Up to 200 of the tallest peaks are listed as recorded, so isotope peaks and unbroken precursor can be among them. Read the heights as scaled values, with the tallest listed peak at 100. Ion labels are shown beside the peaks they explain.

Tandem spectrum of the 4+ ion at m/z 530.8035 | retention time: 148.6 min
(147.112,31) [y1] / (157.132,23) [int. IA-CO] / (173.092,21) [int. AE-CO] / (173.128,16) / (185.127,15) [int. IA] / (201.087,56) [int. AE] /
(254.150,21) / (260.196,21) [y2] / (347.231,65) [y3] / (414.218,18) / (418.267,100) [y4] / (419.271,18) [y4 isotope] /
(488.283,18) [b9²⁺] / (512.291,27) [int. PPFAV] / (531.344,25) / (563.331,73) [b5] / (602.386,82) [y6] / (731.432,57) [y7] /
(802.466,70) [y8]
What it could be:
- KPLSHPPFAVMIAEAIASLK [90%]
Modifications: none; Chemical formula: C99H162N24O25S; Calculated mass: 2119.1864 Da; Precursor error: -0.7 ppm; Bond coverage: 9 of 19

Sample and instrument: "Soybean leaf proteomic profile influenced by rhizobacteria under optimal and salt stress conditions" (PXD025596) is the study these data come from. Biological source: Glycine max. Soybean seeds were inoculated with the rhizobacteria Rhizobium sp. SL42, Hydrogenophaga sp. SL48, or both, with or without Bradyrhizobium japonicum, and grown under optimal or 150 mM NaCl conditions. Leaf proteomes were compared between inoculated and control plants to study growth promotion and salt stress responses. Conditions of this sample: material: leaf; setting: growth chamber, vermiculite; time: 28 days after planting. Digestion of the proteins employed trypsin. MS used: Q Exactive HF.